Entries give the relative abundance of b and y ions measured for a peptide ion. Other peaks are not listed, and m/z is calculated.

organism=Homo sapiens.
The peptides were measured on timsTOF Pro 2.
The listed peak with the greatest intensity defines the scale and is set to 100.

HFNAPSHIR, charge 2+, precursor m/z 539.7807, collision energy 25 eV
285.13	87	b2
470.21	49	b4
609.35	100	y5
654.30	78	b6
680.38	51	y6
794.43	77	y7
941.50	46	y8

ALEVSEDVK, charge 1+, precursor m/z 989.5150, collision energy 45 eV
413.24	76	b4
577.28	64	y5
629.31	54	b6
744.34	100	b7
805.39	54	y7
843.41	77	b8
918.48	57	y8

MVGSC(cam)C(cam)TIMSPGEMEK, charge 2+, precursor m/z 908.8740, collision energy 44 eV
276.16	16	y2
288.14	82	b3
535.20	36	b5
690.31	62	y6
695.23	100	b6
777.34	75	y7
908.39	99	y8
909.36	69	b8
1021.47	67	y9
1122.52	80	y10

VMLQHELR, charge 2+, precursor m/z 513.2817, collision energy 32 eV
231.12	17	b2
288.20	41	y2
417.25	62	y3
472.26	21	b4
554.30	88	y4
609.32	21	b5
682.36	75	y5
738.36	27	b6
795.45	100	y6
926.49	13	y7

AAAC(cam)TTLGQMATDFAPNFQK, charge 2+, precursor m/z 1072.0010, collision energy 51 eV
374.15	85	b4
422.24	41	y3
475.20	66	b5
536.28	89	y4
576.24	30	b6
633.34	87	y5
689.33	65	b7
704.37	80	y6
746.35	100	b8
851.44	55	y7
874.41	52	b9
966.47	92	y8
1005.45	46	b10
1067.52	55	y9
1138.55	84	y10
1269.59	15	y11
1397.65	44	y12
1454.67	32	y13

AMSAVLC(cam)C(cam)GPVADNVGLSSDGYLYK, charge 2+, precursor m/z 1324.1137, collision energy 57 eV
361.15	54	b4
423.26	55	y3
460.22	100	b5
573.31	48	b6
643.34	33	y5
733.34	34	b7
758.37	22	y6
893.37	33	b8
932.44	47	y8
950.39	27	b9
1045.52	25	y9
1102.54	32	y10
1146.51	12	b11
1217.55	40	b12
1315.65	24	y12
1430.68	28	y13